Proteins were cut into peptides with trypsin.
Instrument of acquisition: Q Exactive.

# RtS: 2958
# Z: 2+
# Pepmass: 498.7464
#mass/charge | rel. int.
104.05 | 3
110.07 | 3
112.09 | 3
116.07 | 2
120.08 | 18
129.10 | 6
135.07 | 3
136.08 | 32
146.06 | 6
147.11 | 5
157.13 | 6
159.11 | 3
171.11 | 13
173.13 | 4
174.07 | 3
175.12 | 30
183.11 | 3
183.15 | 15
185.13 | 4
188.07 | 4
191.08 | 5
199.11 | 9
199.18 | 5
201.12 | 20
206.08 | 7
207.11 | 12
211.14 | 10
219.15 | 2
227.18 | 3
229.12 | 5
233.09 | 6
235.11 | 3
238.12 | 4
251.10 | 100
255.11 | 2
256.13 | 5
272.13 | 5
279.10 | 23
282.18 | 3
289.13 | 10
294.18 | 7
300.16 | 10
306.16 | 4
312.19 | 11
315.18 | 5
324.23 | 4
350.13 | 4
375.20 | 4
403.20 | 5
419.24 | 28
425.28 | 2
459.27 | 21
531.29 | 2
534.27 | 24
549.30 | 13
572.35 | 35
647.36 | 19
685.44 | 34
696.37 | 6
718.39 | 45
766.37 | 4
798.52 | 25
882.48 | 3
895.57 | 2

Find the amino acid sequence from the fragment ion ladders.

The precursor ion at m/z 498.7464 carries charge 2+, so its neutral mass is 995.478 Da.

Reading the y ions from the C-terminus, with water plus a proton (19.018) as the start:
y1 175.12: +156.10 = R
y2 306.16: +131.04 = M
y3 419.24: +113.08 = L/I
y4 534.27: +115.03 = D
y5 647.36: +113.09 = L/I
y6 718.39: +71.03 = A
Last y ion to MH+: 278.10 = possibly D + Y, or F + M, or M + M(+15.99)

With a proton (1.007) as the starting point, the b ladder from the N-terminus reads:
b2 279.10: +278.09 = possibly D + Y, or F + M, or M + M(+15.99)
b3 350.13: +71.03 = A

The steps fix {278.09}ALDLMR, where a mass stands for residues that they leave open. Any L could be I.

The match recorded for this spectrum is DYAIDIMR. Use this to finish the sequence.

278.09 = DY (calculated 278.090)
Calculated mass 995.475 Da; observed 995.478 Da.

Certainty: 99%
Fragment annotation:
ion	m/z
immonium M	104.05
immonium R-NH3	112.09
immonium Y	136.08
internal AI-CO	157.13
y1	175.12
internal AI	185.13
internal ID-CO	201.12
internal YA-CO	207.11
internal ID	229.12
internal YA	235.11
a2	251.10
b2	279.10
y2-NH3	289.13
internal AID	300.16
y2	306.16
y5-H2O++	315.18
b3	350.13
y3	419.24
y4	534.27
y5	647.36
y6	718.39
Likely interfering peptide: TPLLLGLNR [z=2] - b2 199.11, b3 312.19, b4 425.28, y4 459.27, y5 572.35, y6 685.44, y7 798.52, y8 895.57